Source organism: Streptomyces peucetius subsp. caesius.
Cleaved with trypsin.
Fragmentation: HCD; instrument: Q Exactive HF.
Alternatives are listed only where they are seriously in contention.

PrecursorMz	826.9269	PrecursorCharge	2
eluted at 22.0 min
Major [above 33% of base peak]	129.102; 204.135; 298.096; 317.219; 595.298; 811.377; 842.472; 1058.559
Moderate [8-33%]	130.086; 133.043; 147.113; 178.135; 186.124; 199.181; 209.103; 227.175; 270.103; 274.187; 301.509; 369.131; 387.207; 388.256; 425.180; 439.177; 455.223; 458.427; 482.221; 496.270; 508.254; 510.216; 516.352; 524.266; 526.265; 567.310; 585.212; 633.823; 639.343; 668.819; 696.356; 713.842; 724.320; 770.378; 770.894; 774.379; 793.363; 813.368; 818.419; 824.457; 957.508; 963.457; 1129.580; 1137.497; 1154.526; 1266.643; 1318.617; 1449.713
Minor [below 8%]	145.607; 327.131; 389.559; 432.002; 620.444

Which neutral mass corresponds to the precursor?
Take the m/z, subtract 1.00728, multiply what remains by 2, and you get 1651.839 Da.

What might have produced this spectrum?
ILC(+57.02)HATDPNDKAIGK
Assignment confidence: 0.99
Not ruled out: none

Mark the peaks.
y(1) 147.113, y(2) 204.135, y(3) 317.219, y(4) 388.256, y(5) 516.352, y(8) 842.472, y(9) 957.508, y(10) 1058.559, y(11) 1129.580, y(12) 1266.643, y(12)++ 633.823, y(13)++ 713.842, y(14)++ 770.378, b(2) 227.175, b(3) 387.207, b(4) 524.266, b(5) 595.298, b(6) 696.356, b(7) 811.377, b(10) 1137.497, b(12)++ 668.819, b(13) 1449.713, y(1)-H2O 129.102, y(1)-NH3 130.086, y(2)-H2O 186.124, y(8)-H2O 824.457, b(7)-H2O 793.363, b(12)-H2O 1318.617, a(2) 199.181, a(4) 496.270, a(5) 567.310, p-NH3++ 818.419, internal HA 209.103, internal C(+57.02)H-CO 270.103, internal C(+57.02)H 298.096, internal DPN 327.131, internal HATD 425.180, internal PNDK 455.223, internal LC(+57.02)HA 482.221, internal PNDKA 526.265, internal PNDKAI 639.343, C(cam) immonium 133.043

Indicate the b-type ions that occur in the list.
b2, b3, b4, b5, b6, b7, b10, b12 and b13.

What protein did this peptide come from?
ABC transporter substrate-binding protein (OGH68_27020, A0ABY6IFP2), residues 415 to 429.

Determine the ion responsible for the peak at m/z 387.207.
m/z 387.207 is identified as b(3), representing the first 3 residues (ILC), charge 1+.

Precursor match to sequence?
The expected m/z is 826.9249, making the error +2.5 ppm.